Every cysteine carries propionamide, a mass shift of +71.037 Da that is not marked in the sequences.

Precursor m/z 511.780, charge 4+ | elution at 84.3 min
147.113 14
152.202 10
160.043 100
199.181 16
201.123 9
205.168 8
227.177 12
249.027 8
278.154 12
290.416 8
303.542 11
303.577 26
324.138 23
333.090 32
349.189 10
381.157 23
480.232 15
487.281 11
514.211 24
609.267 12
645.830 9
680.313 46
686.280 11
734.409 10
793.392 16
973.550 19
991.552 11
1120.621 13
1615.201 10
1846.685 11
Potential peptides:
  LLIEHQGISFLLAEMAMK 0.99
Theoretical neutral mass: 2043.0897 Da
Intensity explained: 42%
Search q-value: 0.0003
Neutral mass: 2043.091 Da
Fragment matches: 147.113 y1 | 278.154 y2 | 349.189 y3 | 480.232 y4 | 609.267 y5 | 680.313 y6 | 793.392 y7 | 227.177 b2 | 734.409 b6 | 991.552 b9 | 973.550 b9-H2O | 487.281 b9-H2O^2 | 1120.621 b10-H2O | 199.181 a2 | 201.123 internal IS

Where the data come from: Organism(s): Bos taurus. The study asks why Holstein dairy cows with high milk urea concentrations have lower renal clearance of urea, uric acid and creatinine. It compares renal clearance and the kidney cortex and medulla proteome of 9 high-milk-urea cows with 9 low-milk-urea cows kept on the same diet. The sample: strain: German Holstein; material: kidney cortex and medulla; medium: total mixed ration, 15% crude protein. Protease for the digest: trypsin. Data acquired on Q Exactive HF.